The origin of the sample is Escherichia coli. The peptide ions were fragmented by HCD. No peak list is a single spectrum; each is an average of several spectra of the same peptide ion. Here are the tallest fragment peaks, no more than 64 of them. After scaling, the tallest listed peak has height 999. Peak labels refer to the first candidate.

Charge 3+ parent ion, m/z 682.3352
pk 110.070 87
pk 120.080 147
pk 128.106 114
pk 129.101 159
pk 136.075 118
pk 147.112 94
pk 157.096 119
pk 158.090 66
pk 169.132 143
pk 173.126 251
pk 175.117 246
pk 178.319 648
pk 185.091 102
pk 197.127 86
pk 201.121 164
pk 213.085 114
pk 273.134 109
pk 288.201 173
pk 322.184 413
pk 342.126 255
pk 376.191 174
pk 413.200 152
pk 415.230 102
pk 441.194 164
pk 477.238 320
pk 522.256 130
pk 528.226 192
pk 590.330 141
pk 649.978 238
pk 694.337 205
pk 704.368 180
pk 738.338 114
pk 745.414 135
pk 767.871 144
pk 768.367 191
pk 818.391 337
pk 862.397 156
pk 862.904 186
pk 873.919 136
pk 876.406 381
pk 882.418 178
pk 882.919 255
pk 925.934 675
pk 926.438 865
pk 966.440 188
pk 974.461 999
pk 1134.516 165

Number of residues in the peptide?
18 residues long.

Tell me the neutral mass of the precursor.
(m/z − 1.00728) × 3 = 2043.984 Da.

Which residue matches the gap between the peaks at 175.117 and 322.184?
Measured gap 147.067 versus residue mass 147.068: a match to phenylalanine (F).

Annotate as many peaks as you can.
{"175.117": "y(1)", "322.184": "y(2)", "522.256": "y(4)", "738.338": "y(6)", "1134.516": "y(10)", "694.337": "y(12)^2", "767.871": "y(13)^2", "818.391": "y(14)^2", "882.418": "y(15)^2", "925.934": "y(16)^2", "974.461": "y(17)^2", "649.978": "y(17)^3", "862.397": "b(16)^2", "158.090": "y(1)-NH3", "873.919": "y(15)-NH3^2", "157.096": "internal PS-CO", "185.091": "internal PS", "120.080": "F immonium", "768.367": "y(13)^2+i", "862.904": "b(16)^2+i", "882.919": "y(15)^2+i", "926.438": "y(16)^2+i"}

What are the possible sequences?
1) PPSQTFPRPAPMSEAEFR (confidence 99%)